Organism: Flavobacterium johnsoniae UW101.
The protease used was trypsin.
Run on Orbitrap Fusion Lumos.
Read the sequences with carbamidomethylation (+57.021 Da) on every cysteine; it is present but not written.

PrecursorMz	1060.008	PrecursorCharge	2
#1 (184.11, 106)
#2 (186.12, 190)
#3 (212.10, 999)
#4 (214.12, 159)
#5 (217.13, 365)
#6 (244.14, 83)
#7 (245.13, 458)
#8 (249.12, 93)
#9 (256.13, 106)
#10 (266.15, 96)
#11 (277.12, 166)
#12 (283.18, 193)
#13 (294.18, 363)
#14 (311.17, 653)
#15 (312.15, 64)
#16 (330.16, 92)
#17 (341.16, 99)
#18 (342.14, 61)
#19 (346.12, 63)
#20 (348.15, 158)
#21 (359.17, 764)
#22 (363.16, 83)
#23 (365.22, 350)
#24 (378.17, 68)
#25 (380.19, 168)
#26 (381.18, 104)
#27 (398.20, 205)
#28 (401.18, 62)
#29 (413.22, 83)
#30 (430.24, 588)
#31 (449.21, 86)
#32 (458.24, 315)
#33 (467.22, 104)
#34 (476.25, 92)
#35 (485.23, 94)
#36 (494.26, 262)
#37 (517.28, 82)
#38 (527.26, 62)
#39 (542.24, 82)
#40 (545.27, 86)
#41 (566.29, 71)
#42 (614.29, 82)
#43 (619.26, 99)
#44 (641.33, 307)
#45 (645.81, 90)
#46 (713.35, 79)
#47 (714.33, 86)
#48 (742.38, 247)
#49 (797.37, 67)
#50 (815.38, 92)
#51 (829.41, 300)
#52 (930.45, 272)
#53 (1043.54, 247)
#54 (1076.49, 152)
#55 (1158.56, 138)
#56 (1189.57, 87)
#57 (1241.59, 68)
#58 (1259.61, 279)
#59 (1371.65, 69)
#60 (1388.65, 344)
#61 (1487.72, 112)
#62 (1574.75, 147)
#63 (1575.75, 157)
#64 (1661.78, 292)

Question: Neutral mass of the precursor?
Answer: 2118.001 Da. Working: subtract the proton mass 1.00728 from the m/z, then multiply by 2.

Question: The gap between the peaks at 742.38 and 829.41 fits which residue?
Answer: The distance between the peaks is 87.03, which fits the residue mass of serine (S), 87.03.

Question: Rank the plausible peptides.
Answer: FPNVSSVETDLTSTFEAFK, confident

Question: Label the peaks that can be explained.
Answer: 212.10 (internal PN), 359.17 (b3), 311.17 (internal PNV), 430.24 (a4), 245.13 (b2), 217.13 (a2), 294.18 (y2), 365.22 (y3), 1388.65 (y12), 458.24 (b4), 641.33 (y5), 829.41 (y7), 1661.78 (y15), 1259.61 (y11), 930.45 (y8), 494.26 (y4), 1043.54 (y9), 742.38 (y6), 398.20 (internal PNVS), 186.12 (internal NV-CO), 277.12 (internal FE), 214.12 (internal NV), 348.15 (internal FEA), 1575.75 (y14 isotope), 1076.49 (b10), 1574.75 (y14), 1158.56 (y10), 1487.72 (y13), 184.11 (internal PN-CO), 341.16 (b3-H2O), 485.23 (internal PNVSS), 249.12 (internal TF), 330.16 (internal VET), 476.25 (y4-H2O), 1189.57 (b11), 545.27 (b5), 614.29 (b6-H2O), 517.28 (a5), 378.17 (internal TFE), 1241.59 (y11-H2O), 312.15 (internal VET-H2O), 346.12 (internal ETD), 527.26 (b5-H2O), 342.14 (b3-NH3)

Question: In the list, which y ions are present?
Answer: y2, y3, y4, y5, y6, y7, y8, y9, y10, y11, y12, y13, y14 and y15.

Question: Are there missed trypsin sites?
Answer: Missed cleavages: none.

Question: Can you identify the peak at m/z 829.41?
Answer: Identity of m/z 829.41: y7 - the last 7 residues (STFEAFK), charge 1+.

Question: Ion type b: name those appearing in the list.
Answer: b2, b3, b4, b5, b10 and b11.